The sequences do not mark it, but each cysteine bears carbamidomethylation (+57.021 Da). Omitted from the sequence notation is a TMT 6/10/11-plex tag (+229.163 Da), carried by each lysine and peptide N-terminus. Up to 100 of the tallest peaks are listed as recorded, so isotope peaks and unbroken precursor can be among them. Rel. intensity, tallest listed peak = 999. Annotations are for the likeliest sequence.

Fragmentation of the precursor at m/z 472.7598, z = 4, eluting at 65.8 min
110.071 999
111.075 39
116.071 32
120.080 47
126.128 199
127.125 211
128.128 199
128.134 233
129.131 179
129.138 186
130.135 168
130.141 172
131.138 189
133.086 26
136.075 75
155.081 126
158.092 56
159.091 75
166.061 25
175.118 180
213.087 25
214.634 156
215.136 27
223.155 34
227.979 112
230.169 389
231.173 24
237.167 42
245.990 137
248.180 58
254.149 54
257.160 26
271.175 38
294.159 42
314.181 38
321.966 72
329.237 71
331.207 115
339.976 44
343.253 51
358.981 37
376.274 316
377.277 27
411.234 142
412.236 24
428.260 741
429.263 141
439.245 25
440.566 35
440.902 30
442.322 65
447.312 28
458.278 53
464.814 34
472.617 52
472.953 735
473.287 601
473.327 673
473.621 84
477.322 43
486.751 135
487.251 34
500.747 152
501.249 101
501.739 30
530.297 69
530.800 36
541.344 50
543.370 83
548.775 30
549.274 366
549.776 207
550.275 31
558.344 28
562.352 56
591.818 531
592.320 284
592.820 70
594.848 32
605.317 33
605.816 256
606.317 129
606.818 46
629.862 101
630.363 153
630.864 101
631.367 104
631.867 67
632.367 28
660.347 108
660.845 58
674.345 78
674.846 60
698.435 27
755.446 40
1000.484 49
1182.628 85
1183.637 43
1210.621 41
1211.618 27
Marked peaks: 175.118 y(1), 331.207 y(3), 428.260 y(4), 214.634 y(4)++, 541.344 y(5), 271.175 y(5)++, 343.253 b(1), 558.344 b(3), 1000.484 b(6), 1210.621 b(8), 674.345 b(9)++, 158.092 y(1)-NH3, 257.160 y(2)-NH3, 314.181 y(3)-NH3, 411.234 y(4)-NH3, 1182.628 a(8), 254.149 int. PGV, 110.071 imm(H), 136.075 imm(Y), 230.169 whole tag, 126.128 reporter, 127.125 reporter, 128.128 reporter, 128.134 reporter, 129.131 reporter, 129.138 reporter, 130.135 reporter, 130.141 reporter, 131.138 reporter, 111.075 imm(H) M+1, 215.136 y(4)++ M+1, 231.173 whole tag M+1, 412.236 y(4)-NH3 M+1, 429.263 y(4) M+1, 674.846 b(9)++ M+1, 1183.637 a(8) M+1, 1211.618 b(8) M+1
Potential peptides:
#1 LSQYQEPIHLPGVR with a sodium ion in place of a proton (+21.982 Da) (unlocalised)	fairly confident
Protein: Propionyl-CoA carboxylase alpha chain, mitochondrial (Pcca, Q91ZA3) | Position in protein: 413-426 | Organism: Mus musculus | Neutral mass: 1887.010 Da

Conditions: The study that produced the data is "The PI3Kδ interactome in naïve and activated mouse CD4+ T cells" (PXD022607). Source organism: Mus musculus. Digestion: trypsin. Run on Q Exactive Plus, fragmented with HCD.